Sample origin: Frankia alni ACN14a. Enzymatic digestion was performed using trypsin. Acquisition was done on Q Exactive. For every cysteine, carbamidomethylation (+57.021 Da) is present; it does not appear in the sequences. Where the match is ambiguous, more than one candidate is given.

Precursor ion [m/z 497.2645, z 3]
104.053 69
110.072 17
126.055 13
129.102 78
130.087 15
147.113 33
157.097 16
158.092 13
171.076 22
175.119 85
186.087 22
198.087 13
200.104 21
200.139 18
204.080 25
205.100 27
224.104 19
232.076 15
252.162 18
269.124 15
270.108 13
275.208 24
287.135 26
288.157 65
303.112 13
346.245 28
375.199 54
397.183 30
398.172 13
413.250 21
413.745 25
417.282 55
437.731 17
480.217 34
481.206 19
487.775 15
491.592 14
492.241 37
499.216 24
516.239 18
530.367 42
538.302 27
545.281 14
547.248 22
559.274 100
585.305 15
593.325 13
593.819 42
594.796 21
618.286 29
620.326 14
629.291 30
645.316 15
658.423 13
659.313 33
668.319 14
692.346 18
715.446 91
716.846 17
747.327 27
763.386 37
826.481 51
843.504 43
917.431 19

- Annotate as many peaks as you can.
  m/z 147.113: y1 +K
m/z 275.208: y2 +K
m/z 346.245: y3 +A
m/z 417.282: y4 +A
m/z 530.367: y5 +L
m/z 658.423: y6 +Q
m/z 715.446: y7 +G
m/z 843.504: y8 +Q
m/z 487.775: y9^2 +M
m/z 538.302: y10^2 +T
m/z 287.135: b3 +QSA
m/z 516.239: b5 +QT
m/z 129.102: y1-18
m/z 130.087: y1-17
m/z 826.481: y8-17
m/z 413.745: y8-17^2
m/z 593.325: y11-18^2
m/z 593.819: y11-17^2
m/z 198.087: b2-18
m/z 269.124: b3-18
m/z 270.108: b3-17
m/z 397.183: b4-18
m/z 499.216: b5-17
m/z 491.592: precursor-17^3
m/z 158.092: internal-QG-28
m/z 186.087: internal-QG
m/z 200.104: internal-AQ
m/z 200.139: internal-AK
m/z 104.053: imm M

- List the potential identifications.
  QSAQTMQGQLAAKK, probability 0.99
Likely co-fragmented peptide: RFRDAVEAGDAER (3+, m/z 497.91): y1 175.119, y3 375.199, y5 547.248, y6 618.286, y7 747.327, y9 917.431